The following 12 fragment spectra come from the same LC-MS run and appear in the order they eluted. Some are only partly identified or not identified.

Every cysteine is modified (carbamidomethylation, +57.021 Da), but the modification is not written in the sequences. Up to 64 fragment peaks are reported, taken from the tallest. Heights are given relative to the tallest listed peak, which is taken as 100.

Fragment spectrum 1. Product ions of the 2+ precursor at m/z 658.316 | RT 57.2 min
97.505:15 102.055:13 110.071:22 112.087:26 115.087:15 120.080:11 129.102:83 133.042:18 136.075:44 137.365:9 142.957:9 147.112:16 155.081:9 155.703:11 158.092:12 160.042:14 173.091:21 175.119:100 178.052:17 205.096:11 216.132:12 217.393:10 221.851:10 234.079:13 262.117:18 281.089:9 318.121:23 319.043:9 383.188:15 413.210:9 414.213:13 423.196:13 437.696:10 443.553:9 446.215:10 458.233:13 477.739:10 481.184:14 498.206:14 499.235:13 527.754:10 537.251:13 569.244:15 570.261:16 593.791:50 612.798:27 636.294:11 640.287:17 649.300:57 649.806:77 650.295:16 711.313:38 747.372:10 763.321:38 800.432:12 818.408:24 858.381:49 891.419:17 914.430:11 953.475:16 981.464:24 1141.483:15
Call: EATRFAAAYCR, probability 0.99
Fragment annotation:
97.505 15 ?
102.055 13 a1
110.071 22 ?
112.087 26 imm R-17
115.087 15 ?
120.080 11 imm F
129.102 83 ?
133.042 18 imm C(cam)
136.075 44 imm Y
137.365 9 ?
142.957 9 ?
147.112 16 ?
155.081 9 ?
155.703 11 ?
158.092 12 y1-17
160.042 14 ?
173.091 21 a2
175.119 100 y1
178.052 17 ?
205.096 11 ?
216.132 12 ?
217.393 10 ?
221.851 10 ?
234.079 13 ?
262.117 18 ?
281.089 9 ?
318.121 23 y2-17
319.043 9 ?
383.188 15 ?
413.210 9 ?
414.213 13 ?
423.196 13 ?
437.696 10 ?
443.553 9 ?
446.215 10 ?
458.233 13 b4
477.739 10 ?
481.184 14 y3-17
498.206 14 y3
499.235 13 y8-17^2+
527.754 10 ?
537.251 13 ?
569.244 15 y4
570.261 16 ?
593.791 50 y10^2+
612.798 27 ?
636.294 11 ?
640.287 17 y5
649.300 57 parent-18^2+
649.806 77 parent-17^2+
650.295 16 ?
711.313 38 y6
747.372 10 b7
763.321 38 ?
800.432 12 ?
818.408 24 b8
858.381 49 y7
891.419 17 ?
914.430 11 ?
953.475 16 a9
981.464 24 b9
1141.483 15 b10

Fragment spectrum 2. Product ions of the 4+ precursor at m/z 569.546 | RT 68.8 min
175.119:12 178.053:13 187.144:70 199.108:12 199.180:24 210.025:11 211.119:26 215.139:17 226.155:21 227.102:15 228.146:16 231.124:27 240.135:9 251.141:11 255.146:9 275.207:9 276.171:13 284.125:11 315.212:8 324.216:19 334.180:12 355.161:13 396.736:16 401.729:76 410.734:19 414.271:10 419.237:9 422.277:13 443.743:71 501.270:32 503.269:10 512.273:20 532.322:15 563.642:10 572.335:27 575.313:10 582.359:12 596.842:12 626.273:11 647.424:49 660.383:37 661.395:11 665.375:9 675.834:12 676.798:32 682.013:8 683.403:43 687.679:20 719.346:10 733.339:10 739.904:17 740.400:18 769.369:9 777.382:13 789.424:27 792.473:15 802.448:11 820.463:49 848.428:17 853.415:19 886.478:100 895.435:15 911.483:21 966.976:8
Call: TLKEACDQHGPDLYPKFKK, probability 0.50; alternatively TLKEACDQHGPDIYPKFKK, probability 0.50
Leucine and isoleucine cannot be told apart here.
Fragment annotation, taking the likeliest candidate:
175.119 12 ?
178.053 13 ?
187.144 70 a2
199.108 12 ?
199.180 24 ?
210.025 11 ?
211.119 26 ?
215.139 17 b2
226.155 21 ?
227.102 15 ?
228.146 16 ?
231.124 27 ?
240.135 9 ?
251.141 11 ?
255.146 9 ?
275.207 9 y2
276.171 13 ?
284.125 11 ?
315.212 8 ?
324.216 19 y5^2+
334.180 12 ?
355.161 13 ?
396.736 16 ?
401.729 76 ?
410.734 19 ?
414.271 10 ?
419.237 9 ?
422.277 13 y3
443.743 71 ?
501.270 32 ?
503.269 10 ?
512.273 20 ?
532.322 15 ?
563.642 10 ?
572.335 27 ?
575.313 10 ?
582.359 12 ?
596.842 12 y10^2+
626.273 11 ?
647.424 49 y5
660.383 37 ?
661.395 11 ?
665.375 9 y11^2+
675.834 12 ?
676.798 32 b12^2+
682.013 8 ?
683.403 43 ?
687.679 20 y17^3+
719.346 10 ?
733.339 10 b13^2+
739.904 17 ?
740.400 18 ?
769.369 9 ?
777.382 13 ?
789.424 27 ?
792.473 15 ?
802.448 11 ?
820.463 49 ?
848.428 17 ?
853.415 19 ?
886.478 100 ?
895.435 15 ?
911.483 21 ?
966.976 8 y16^2+
Apparently also in the isolation window: ARPVMKHPEQIFPR [z=3] - 175.119 (y1) | 228.146 (b2) | 419.237 (y3) | 532.322 (y4) | 660.383 (y5) | 683.403 (b6) | 789.424 (y6) | 820.463 (b7) | 886.478 (y7)

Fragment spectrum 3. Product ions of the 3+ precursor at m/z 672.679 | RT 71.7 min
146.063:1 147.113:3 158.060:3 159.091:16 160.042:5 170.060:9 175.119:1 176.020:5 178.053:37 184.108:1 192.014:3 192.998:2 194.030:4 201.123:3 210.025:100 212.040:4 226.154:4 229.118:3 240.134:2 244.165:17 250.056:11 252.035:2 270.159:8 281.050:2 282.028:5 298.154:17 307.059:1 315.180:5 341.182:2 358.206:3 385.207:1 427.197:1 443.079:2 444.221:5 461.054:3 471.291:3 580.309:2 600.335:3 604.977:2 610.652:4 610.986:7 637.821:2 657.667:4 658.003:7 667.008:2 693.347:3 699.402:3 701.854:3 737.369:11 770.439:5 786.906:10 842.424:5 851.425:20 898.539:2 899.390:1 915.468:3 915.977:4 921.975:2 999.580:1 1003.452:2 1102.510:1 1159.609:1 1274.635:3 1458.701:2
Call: WKEVAQDCTKAVELNPK, probability 0.99
Fragment annotation:
146.063 1 ?
147.113 3 y1
158.060 3 ?
159.091 16 imm W
160.042 5 ?
170.060 9 ?
175.119 1 ?
176.020 5 ?
178.053 37 ?
184.108 1 ?
192.014 3 ?
192.998 2 ?
194.030 4 ?
201.123 3 ?
210.025 100 ?
212.040 4 ?
226.154 4 y2-18
229.118 3 ?
240.134 2 ?
244.165 17 y2
250.056 11 ?
252.035 2 ?
270.159 8 ?
281.050 2 ?
282.028 5 ?
298.154 17 b2-17
307.059 1 ?
315.180 5 b2
341.182 2 y3-17
358.206 3 y3
385.207 1 ?
427.197 1 b3-17
443.079 2 ?
444.221 5 b3
461.054 3 ?
471.291 3 y4
580.309 2 y10^2+
600.335 3 y5
604.977 2 ?
610.652 4 y16^3+
610.986 7 y16^3+ isotope
637.821 2 y11^2+
657.667 4 ?
658.003 7 ?
667.008 2 parent-17^3+
693.347 3 ?
699.402 3 y6
701.854 3 y12^2+
737.369 11 y13^2+
770.439 5 y7
786.906 10 y14^2+
842.424 5 y15-18^2+
851.425 20 y15^2+
898.539 2 y8
899.390 1 ?
915.468 3 y16^2+
915.977 4 y16^2+ isotope
921.975 2 ?
999.580 1 y9
1003.452 2 ?
1102.510 1 ?
1159.609 1 y10
1274.635 3 y11
1458.701 2 ?

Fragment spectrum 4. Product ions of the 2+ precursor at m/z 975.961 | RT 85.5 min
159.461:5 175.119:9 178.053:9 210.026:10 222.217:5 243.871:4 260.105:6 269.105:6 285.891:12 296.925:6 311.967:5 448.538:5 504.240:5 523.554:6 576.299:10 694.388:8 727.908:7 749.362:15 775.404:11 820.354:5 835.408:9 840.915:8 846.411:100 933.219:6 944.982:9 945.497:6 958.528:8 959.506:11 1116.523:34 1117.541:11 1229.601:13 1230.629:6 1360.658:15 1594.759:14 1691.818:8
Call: VCPPHMLPEDGANLSSAR, probability 0.90
Fragment annotation:
159.461 5 ?
175.119 9 y1
178.053 9 ?
210.026 10 ?
222.217 5 ?
243.871 4 ?
260.105 6 b2
269.105 6 int. HM
285.891 12 ?
296.925 6 ?
311.967 5 ?
448.538 5 ?
504.240 5 ?
523.554 6 ?
576.299 10 int. PPHML
694.388 8 ?
727.908 7 ?
749.362 15 y14^2+
775.404 11 y8
820.354 5 ?
835.408 9 b7
840.915 8 ?
846.411 100 y16^2+
933.219 6 ?
944.982 9 ?
945.497 6 ?
958.528 8 ?
959.506 11 ?
1116.523 34 y11
1117.541 11 ?
1229.601 13 y12
1230.629 6 ?
1360.658 15 y13
1594.759 14 y15
1691.818 8 y16

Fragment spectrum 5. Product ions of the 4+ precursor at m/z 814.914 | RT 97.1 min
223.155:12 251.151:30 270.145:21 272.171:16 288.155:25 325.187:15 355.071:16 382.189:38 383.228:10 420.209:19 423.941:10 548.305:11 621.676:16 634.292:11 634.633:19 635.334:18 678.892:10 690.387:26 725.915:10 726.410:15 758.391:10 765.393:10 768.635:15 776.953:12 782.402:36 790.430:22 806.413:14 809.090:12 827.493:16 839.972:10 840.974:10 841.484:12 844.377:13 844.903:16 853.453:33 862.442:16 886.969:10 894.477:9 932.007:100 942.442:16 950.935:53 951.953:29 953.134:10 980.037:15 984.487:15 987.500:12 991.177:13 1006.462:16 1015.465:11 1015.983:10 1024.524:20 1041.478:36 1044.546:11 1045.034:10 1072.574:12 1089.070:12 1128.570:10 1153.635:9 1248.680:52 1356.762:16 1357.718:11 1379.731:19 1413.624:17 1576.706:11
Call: SVTLESKKQLIEPVQYDEQGMAFSKSEGK, probability 0.99
Fragment annotation:
223.155 12 ?
251.151 30 ?
270.145 21 b3-18
272.171 16 ?
288.155 25 b3
325.187 15 int. PVQ
355.071 16 ?
382.189 38 ?
383.228 10 b4-18
420.209 19 y4
423.941 10 ?
548.305 11 y5
621.676 16 ?
634.292 11 y17^3+
634.633 19 ?
635.334 18 y6
678.892 10 b12^2+
690.387 26 ?
725.915 10 ?
726.410 15 ?
758.391 10 b20^3+
765.393 10 y7-17
768.635 15 ?
776.953 12 b14^2+
782.402 36 y7
790.430 22 ?
806.413 14 ?
809.090 12 ?
827.493 16 ?
839.972 10 ?
840.974 10 b15^2+
841.484 12 ?
844.377 13 y15-17^2+
844.903 16 ?
853.453 33 y8
862.442 16 ?
886.969 10 ?
894.477 9 ?
932.007 100 ?
942.442 16 y17-17^2+
950.935 53 y17^2+
951.953 29 ?
953.134 10 ?
980.037 15 b17^2+
984.487 15 y9
987.500 12 ?
991.177 13 ?
1006.462 16 y18-18^2+
1015.465 11 y18^2+
1015.983 10 ?
1024.524 20 ?
1041.478 36 ?
1044.546 11 b18^2+
1045.034 10 ?
1072.574 12 ?
1089.070 12 ?
1128.570 10 b20-17^2+
1153.635 9 ?
1248.680 52 ?
1356.762 16 b12
1357.718 11 ?
1379.731 19 ?
1413.624 17 y13
1576.706 11 y14

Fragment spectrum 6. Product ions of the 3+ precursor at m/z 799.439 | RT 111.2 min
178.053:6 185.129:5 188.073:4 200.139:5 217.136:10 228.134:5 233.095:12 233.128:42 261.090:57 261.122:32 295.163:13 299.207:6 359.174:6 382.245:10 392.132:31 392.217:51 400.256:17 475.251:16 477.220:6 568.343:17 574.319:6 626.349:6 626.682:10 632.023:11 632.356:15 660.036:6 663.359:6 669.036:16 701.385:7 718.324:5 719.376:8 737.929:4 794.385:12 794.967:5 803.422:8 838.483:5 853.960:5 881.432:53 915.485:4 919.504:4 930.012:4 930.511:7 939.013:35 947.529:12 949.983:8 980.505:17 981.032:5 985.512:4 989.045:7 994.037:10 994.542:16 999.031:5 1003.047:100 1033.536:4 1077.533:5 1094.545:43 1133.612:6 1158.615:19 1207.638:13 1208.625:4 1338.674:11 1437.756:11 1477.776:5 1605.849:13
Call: KAVTPAPPIKRWELSSDQPYL, probability 0.90
Fragment annotation:
178.053 6 ?
185.129 5 ?
188.073 4 ?
200.139 5 b2
217.136 10 ?
228.134 5 ?
233.095 12 ?
233.128 42 ?
261.090 57 ?
261.122 32 ?
295.163 13 y2
299.207 6 b3
359.174 6 ?
382.245 10 b4-18
392.132 31 ?
392.217 51 y3
400.256 17 b4
475.251 16 ?
477.220 6 ?
568.343 17 b6
574.319 6 ?
626.349 6 ?
626.682 10 ?
632.023 11 ?
632.356 15 ?
660.036 6 ?
663.359 6 ?
669.036 16 ?
701.385 7 ?
718.324 5 ?
719.376 8 ?
737.929 4 b13^2+
794.385 12 ?
794.967 5 ?
803.422 8 ?
838.483 5 ?
853.960 5 ?
881.432 53 ?
915.485 4 ?
919.504 4 ?
930.012 4 b17-18^2+
930.511 7 b17-17^2+
939.013 35 b17^2+
947.529 12 ?
949.983 8 ?
980.505 17 ?
981.032 5 ?
985.512 4 ?
989.045 7 ?
994.037 10 b18-18^2+
994.542 16 b18-17^2+
999.031 5 y17^2+
1003.047 100 b18^2+
1033.536 4 ?
1077.533 5 ?
1094.545 43 ?
1133.612 6 ?
1158.615 19 ?
1207.638 13 ?
1208.625 4 ?
1338.674 11 ?
1437.756 11 ?
1477.776 5 ?
1605.849 13 ?
Apparently also in the isolation window: MEMINVSGYVAQEK [z=2] - 261.090 (b2) | 392.132 (b3) | 475.251 (y4) | 574.319 (y5) | 718.324 (b6) | 881.432 (y8) | 980.505 (y9) | 1094.545 (y10) | 1338.674 (y12)

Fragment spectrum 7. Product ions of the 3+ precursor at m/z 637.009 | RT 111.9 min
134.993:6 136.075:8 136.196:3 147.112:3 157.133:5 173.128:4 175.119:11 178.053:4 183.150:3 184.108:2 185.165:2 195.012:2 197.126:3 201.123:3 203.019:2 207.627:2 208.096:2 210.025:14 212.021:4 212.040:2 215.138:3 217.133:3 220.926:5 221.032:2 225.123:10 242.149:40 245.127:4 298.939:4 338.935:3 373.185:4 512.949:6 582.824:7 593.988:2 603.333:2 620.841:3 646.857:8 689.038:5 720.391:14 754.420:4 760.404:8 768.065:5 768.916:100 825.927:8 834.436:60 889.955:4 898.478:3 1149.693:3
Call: LQMPFQSGEFKALTRR, probability 0.90
Fragment annotation:
134.993 6 ?
136.075 8 ?
136.196 3 ?
147.112 3 ?
157.133 5 ?
173.128 4 ?
175.119 11 y1
178.053 4 ?
183.150 3 ?
184.108 2 ?
185.165 2 ?
195.012 2 ?
197.126 3 int. LT-18
201.123 3 ?
203.019 2 ?
207.627 2 ?
208.096 2 ?
210.025 14 ?
212.021 4 ?
212.040 2 ?
215.138 3 int. LT
217.133 3 int. PF-28
220.926 5 ?
221.032 2 ?
225.123 10 b2-17
242.149 40 b2
245.127 4 int. PF
298.939 4 ?
338.935 3 ?
373.185 4 b3
512.949 6 y13^3+
582.824 7 y10^2+
593.988 2 ?
603.333 2 ?
620.841 3 ?
646.857 8 y11^2+
689.038 5 ?
720.391 14 y12^2+
754.420 4 ?
760.404 8 y13-17^2+
768.065 5 ?
768.916 100 y13^2+
825.927 8 y14-17^2+
834.436 60 y14^2+
889.955 4 y15-17^2+
898.478 3 ?
1149.693 3 ?

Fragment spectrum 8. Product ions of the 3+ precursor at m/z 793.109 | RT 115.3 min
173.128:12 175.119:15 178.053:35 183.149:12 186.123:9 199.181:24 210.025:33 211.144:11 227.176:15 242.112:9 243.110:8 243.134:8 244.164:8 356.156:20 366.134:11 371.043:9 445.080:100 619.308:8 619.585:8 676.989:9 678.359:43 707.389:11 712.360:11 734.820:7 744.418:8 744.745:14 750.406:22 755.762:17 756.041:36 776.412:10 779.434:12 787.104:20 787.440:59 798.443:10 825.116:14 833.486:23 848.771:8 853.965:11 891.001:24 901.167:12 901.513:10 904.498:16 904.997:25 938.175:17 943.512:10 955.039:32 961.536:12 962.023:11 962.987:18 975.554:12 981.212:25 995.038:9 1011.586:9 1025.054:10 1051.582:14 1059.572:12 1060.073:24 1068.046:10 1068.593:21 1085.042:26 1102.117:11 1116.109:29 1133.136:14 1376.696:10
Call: (+42.01)-AQNLKDLAGRLPAGPRGMGTALK, probability 0.90
Fragment annotation:
173.128 12 ?
175.119 15 ?
178.053 35 ?
183.149 12 ?
186.123 9 ?
199.181 24 ?
210.025 33 ?
211.144 11 ?
227.176 15 ?
242.112 9 b2
243.110 8 ?
243.134 8 ?
244.164 8 ?
356.156 20 b3
366.134 11 ?
371.043 9 ?
445.080 100 ?
619.308 8 ?
619.585 8 ?
676.989 9 ?
678.359 43 ?
707.389 11 ?
712.360 11 b6
734.820 7 ?
744.418 8 ?
744.745 14 ?
750.406 22 ?
755.762 17 ?
756.041 36 ?
776.412 10 ?
779.434 12 ?
787.104 20 parent-18^3+
787.440 59 parent-17^3+
798.443 10 ?
825.116 14 ?
833.486 23 y17^2+
848.771 8 ?
853.965 11 ?
891.001 24 y18^2+
901.167 12 ?
901.513 10 ?
904.498 16 ?
904.997 25 ?
938.175 17 ?
943.512 10 ?
955.039 32 y19^2+
961.536 12 ?
962.023 11 ?
962.987 18 ?
975.554 12 ?
981.212 25 ?
995.038 9 ?
1011.586 9 y20^2+
1025.054 10 ?
1051.582 14 ?
1059.572 12 b21^2+
1060.073 24 y21-17^2+
1068.046 10 ?
1068.593 21 y21^2+
1085.042 26 ?
1102.117 11 ?
1116.109 29 b22^2+
1133.136 14 ?
1376.696 10 ?

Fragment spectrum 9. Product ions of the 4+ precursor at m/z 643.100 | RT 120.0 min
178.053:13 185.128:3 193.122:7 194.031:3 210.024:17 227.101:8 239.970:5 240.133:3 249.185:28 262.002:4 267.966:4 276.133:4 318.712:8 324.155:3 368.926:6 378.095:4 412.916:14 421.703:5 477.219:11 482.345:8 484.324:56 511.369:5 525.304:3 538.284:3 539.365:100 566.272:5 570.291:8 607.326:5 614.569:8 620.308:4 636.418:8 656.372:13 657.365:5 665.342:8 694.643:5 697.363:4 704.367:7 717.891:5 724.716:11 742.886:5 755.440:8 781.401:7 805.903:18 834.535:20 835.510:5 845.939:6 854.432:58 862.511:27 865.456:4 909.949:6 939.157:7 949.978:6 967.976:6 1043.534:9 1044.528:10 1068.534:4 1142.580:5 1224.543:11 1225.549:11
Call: RLVLGPPEPPFSHVCQVGDPVLR, probability 0.90
Fragment annotation:
178.053 13 ?
185.128 3 ?
193.122 7 ?
194.031 3 ?
210.024 17 ?
227.101 8 int. PE
239.970 5 ?
240.133 3 ?
249.185 28 ?
262.002 4 ?
267.966 4 ?
276.133 4 ?
318.712 8 b6^2+
324.155 3 int. PPE
368.926 6 ?
378.095 4 ?
412.916 14 ?
421.703 5 ?
477.219 11 ?
482.345 8 b4
484.324 56 y4
511.369 5 a5
525.304 3 ?
538.284 3 ?
539.365 100 b5
566.272 5 int. PPFSH
570.291 8 ?
607.326 5 ?
614.569 8 ?
620.308 4 ?
636.418 8 b6
656.372 13 y6
657.365 5 ?
665.342 8 int. PPFSHV
694.643 5 ?
697.363 4 ?
704.367 7 ?
717.891 5 ?
724.716 11 ?
742.886 5 ?
755.440 8 y7
781.401 7 ?
805.903 18 y14^2+
834.535 20 ?
835.510 5 ?
845.939 6 ?
854.432 58 y15^2+
862.511 27 b8
865.456 4 ?
909.949 6 y16-18^2+
939.157 7 ?
949.978 6 ?
967.976 6 ?
1043.534 9 y9
1044.528 10 y19^2+
1068.534 4 ?
1142.580 5 ?
1224.543 11 ?
1225.549 11 ?

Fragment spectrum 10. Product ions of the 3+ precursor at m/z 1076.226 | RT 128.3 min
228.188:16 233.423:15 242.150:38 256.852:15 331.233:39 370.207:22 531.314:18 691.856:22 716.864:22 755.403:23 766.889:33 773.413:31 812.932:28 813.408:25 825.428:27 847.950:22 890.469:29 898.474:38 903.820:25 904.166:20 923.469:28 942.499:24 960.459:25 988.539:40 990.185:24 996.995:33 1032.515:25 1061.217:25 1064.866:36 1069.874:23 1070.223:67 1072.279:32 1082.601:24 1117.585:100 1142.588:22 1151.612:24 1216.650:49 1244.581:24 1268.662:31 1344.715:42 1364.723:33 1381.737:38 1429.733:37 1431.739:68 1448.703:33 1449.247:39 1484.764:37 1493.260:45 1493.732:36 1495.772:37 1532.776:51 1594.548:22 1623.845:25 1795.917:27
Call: LQQENSILRDALNQATSQVESKQNAELAK, probability 0.99
Fragment annotation:
228.188 16 ?
233.423 15 ?
242.150 38 b2
256.852 15 ?
331.233 39 y3
370.207 22 b3
531.314 18 y5
691.856 22 ?
716.864 22 ?
755.403 23 y7-18
766.889 33 y14^2+
773.413 31 y7
812.932 28 ?
813.408 25 b7
825.428 27 ?
847.950 22 b15^2+
890.469 29 ?
898.474 38 b16^2+
903.820 25 ?
904.166 20 ?
923.469 28 y17^2+
942.499 24 ?
960.459 25 ?
988.539 40 y9
990.185 24 ?
996.995 33 b18-18^2+
1032.515 25 ?
1061.217 25 ?
1064.866 36 ?
1069.874 23 ?
1070.223 67 parent-18^3+
1072.279 32 ?
1082.601 24 b9
1117.585 100 y10
1142.588 22 y21-17^2+
1151.612 24 ?
1216.650 49 y11
1244.581 24 ?
1268.662 31 b11
1344.715 42 y12
1364.723 33 y25^2+
1381.737 38 b12
1429.733 37 ?
1431.739 68 y13
1448.703 33 b26^2+
1449.247 39 ?
1484.764 37 y27-17^2+
1493.260 45 y27^2+
1493.732 36 ?
1495.772 37 b13
1532.776 51 y14
1594.548 22 ?
1623.845 25 b14
1795.917 27 b16

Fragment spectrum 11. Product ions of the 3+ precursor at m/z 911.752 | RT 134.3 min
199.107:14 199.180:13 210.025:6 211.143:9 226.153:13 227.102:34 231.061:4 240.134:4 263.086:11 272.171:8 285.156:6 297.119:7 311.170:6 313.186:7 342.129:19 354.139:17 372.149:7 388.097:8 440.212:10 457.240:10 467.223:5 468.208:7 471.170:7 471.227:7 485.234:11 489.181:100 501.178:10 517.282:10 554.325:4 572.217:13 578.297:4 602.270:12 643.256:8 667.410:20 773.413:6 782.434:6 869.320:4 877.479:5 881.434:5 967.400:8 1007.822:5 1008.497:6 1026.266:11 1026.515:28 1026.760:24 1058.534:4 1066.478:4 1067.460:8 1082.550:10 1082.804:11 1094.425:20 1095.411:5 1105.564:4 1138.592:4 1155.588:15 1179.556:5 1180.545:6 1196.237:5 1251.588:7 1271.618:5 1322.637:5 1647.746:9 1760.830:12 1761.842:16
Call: EANGLPIMESNCFDPSKIQLPEDE, probability 0.90
Fragment annotation:
199.107 14 ?
199.180 13 ?
210.025 6 ?
211.143 9 ?
226.153 13 ?
227.102 34 ?
231.061 4 ?
240.134 4 ?
263.086 11 y2
272.171 8 ?
285.156 6 int. NGL
297.119 7 b3-18
311.170 6 ?
313.186 7 int. PSK
342.129 19 int. PED
354.139 17 b4-18
372.149 7 b4
388.097 8 ?
440.212 10 ?
457.240 10 a5
467.223 5 b5-18
468.208 7 b5-17
471.170 7 y4-18
471.227 7 int. PIME
485.234 11 b5
489.181 100 y4
501.178 10 ?
517.282 10 ?
554.325 4 int. PSKIQ
572.217 13 ?
578.297 4 y10^2+
602.270 12 y5
643.256 8 ?
667.410 20 int. PSKIQL
773.413 6 ?
782.434 6 ?
869.320 4 ?
877.479 5 ?
881.434 5 ?
967.400 8 ?
1007.822 5 ?
1008.497 6 ?
1026.266 11 ?
1026.515 28 ?
1026.760 24 ?
1058.534 4 y9
1066.478 4 b19^2+
1067.460 8 ?
1082.550 10 ?
1082.804 11 ?
1094.425 20 ?
1095.411 5 ?
1105.564 4 ?
1138.592 4 ?
1155.588 15 y10
1179.556 5 ?
1180.545 6 ?
1196.237 5 ?
1251.588 7 ?
1271.618 5 ?
1322.637 5 ?
1647.746 9 ?
1760.830 12 ?
1761.842 16 ?

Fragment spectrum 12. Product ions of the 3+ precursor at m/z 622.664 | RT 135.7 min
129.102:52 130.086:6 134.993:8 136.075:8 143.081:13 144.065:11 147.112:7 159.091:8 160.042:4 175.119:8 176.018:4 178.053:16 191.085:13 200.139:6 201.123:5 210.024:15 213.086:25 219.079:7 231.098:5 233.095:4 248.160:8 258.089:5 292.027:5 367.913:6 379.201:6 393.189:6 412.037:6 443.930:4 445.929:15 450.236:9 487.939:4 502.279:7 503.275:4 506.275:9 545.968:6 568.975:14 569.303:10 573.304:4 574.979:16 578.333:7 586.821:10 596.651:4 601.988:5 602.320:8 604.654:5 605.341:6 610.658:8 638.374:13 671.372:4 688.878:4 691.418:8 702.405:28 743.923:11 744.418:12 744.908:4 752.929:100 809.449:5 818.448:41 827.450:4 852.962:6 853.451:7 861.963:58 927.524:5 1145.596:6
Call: (+42.01)-TSMTQSLREVIKAMTK, probability 0.99
Fragment annotation:
129.102 52 y1-18
130.086 6 y1-17
134.993 8 ?
136.075 8 ?
143.081 13 ?
144.065 11 b1
147.112 7 y1
159.091 8 ?
160.042 4 ?
175.119 8 ?
176.018 4 ?
178.053 16 ?
191.085 13 int. SM-28
200.139 6 int. KA
201.123 5 int. SL
210.024 15 ?
213.086 25 b2-18
219.079 7 int. SM
231.098 5 b2
233.095 4 int. MT
248.160 8 y2
258.089 5 ?
292.027 5 ?
367.913 6 ?
379.201 6 y3
393.189 6 ?
412.037 6 ?
443.930 4 ?
445.929 15 ?
450.236 9 y4
487.939 4 ?
502.279 7 ?
503.275 4 ?
506.275 9 ?
545.968 6 y14^3+
568.975 14 ?
569.303 10 ?
573.304 4 ?
574.979 16 y15^3+
578.333 7 y5
586.821 10 ?
596.651 4 ?
601.988 5 ?
602.320 8 ?
604.654 5 ?
605.341 6 ?
610.658 8 ?
638.374 13 y11^2+
671.372 4 ?
688.878 4 ?
691.418 8 y6
702.405 28 y12^2+
743.923 11 y13-18^2+
744.418 12 y13-17^2+
744.908 4 ?
752.929 100 y13^2+
809.449 5 y14-18^2+
818.448 41 y14^2+
827.450 4 ?
852.962 6 y15-18^2+
853.451 7 y15-17^2+
861.963 58 y15^2+
927.524 5 ?
1145.596 6 ?

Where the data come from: Organisms in this study: Homo sapiens and Mus musculus. Peptides were generated by digestion with trypsin. The mass spectrometer was Q Exactive.